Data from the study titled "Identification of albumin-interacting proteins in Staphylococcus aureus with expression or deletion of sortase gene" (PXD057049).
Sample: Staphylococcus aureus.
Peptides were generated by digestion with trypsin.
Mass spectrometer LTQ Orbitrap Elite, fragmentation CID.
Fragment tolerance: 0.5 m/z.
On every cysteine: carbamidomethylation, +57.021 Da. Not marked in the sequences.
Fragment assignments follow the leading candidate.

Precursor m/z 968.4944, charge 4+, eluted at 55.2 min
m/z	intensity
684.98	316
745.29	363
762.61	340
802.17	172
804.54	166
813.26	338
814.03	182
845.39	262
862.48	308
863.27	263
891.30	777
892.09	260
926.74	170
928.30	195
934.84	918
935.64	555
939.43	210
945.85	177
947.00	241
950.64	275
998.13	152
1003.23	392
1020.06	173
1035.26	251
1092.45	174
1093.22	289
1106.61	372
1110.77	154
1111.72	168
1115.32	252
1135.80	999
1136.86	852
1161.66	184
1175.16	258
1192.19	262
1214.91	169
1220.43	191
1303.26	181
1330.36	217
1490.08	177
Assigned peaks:
- 1110.77: y_10
- 762.61: y_14 2+
- 862.48: y_16 2+ +VT
- 891.30: y_17 2+ +G
- 1135.80: y_22 2+
- 1192.19: y_23 2+ +L
- 1330.36: y_25 2+ +YL
- 745.29: b_14 2+
- 1115.32: b_22-H2O 2+
- 934.84: y_18 2+ or y_27 3+
- 1092.45: y_21 2+ or y_10-H2O
What it could be:
1. NVDQVEVGKTAAYLLSDLSSGVTGENIHVDSGFHAIK, 90%
Monoisotopic mass: 3869.9436 Da
Precursor error: +1.3 ppm
Matched intensity: 39%
Residues the ladder does not order: N1-A12, Y13-L14, S16-S20, V22-T23, G24-I27, H28-K37